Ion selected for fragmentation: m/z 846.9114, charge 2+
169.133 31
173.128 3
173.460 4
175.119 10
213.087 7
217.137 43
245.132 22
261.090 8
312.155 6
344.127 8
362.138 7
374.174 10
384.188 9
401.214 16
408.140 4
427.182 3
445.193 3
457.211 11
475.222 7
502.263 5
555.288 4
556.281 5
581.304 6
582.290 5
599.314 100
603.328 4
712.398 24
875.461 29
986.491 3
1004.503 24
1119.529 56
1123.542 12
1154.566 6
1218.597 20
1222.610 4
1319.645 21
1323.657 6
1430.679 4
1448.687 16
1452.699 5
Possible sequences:
- LMETVDEYIPTPER: 99%
Mods: none | Elemental formula: C74H117N17O26S | Explained intensity: 83% | Bond coverage: 11 of 13 | Measured neutral mass: 1691.808 Da
Matched peaks:
- 175.119: y1
- 217.137: a2
- 245.132: b2
- 261.090: internal ME
- 344.127: internal MET-H2O
- 362.138: internal MET
- 374.174: b3
- 384.188: y3-NH3
- 401.214: y3
- 408.140: internal DEY
- 445.193: internal ETVD
- 457.211: b4-H2O
- 475.222: b4
- 502.263: y4
- 556.281: b5-H2O
- 581.304: y5-H2O
- 582.290: y5-NH3
- 599.314: y5
- 712.398: y6
- 875.461: y7
- 986.491: y8-H2O
- 1004.503: y8
- 1119.529: y9
- 1218.597: y10
- 1319.645: y11
- 1430.679: y12-H2O
- 1448.687: y12

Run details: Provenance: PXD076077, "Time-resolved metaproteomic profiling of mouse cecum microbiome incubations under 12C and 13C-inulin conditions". The peptides come from proteins digested with trypsin. The fragmentation method was HCD, and the measurements were made on Orbitrap Fusion.